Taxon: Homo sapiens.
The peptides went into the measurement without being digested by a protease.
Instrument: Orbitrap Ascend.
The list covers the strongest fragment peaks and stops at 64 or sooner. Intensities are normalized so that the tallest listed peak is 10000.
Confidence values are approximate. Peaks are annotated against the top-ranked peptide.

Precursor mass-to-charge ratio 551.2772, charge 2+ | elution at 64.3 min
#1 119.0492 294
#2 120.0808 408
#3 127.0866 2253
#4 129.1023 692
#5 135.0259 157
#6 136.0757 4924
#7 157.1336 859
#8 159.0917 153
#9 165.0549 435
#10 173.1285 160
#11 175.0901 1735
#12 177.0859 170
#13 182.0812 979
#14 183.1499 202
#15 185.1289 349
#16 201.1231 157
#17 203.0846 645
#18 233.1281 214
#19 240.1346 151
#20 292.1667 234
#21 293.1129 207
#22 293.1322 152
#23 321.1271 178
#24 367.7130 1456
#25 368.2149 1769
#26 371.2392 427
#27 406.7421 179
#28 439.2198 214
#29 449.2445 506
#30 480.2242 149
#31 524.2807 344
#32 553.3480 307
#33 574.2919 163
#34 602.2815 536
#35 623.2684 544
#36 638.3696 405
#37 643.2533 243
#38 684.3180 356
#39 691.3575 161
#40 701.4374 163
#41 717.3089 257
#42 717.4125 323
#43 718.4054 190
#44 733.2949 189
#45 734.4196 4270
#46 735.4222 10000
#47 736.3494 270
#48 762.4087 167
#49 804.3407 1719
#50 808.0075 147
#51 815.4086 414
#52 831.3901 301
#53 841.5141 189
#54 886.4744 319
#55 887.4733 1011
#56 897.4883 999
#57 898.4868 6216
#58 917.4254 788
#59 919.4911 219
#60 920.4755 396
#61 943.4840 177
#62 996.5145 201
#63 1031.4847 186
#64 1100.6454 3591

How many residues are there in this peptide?
A total of 9 residues.

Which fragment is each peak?
y1	182.08
y3	439.22
y4	602.28
y5	717.31
y6	804.34
y7	917.43
b2	185.13
b8	920.48
y2-18	293.11
y4-17^2	293.13
a2	157.13
Y immonium	136.08

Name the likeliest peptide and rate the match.
ALISDYKEY
Assignment confidence: 99%

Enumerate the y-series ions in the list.
y1, y3, y4, y5, y6 and y7.

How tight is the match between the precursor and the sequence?
The m/z calculates to 551.2768, so the error is +0.8 ppm.

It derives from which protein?
DNA topoisomerase 2-beta (TOP2B, Q02880), residues 973 to 981.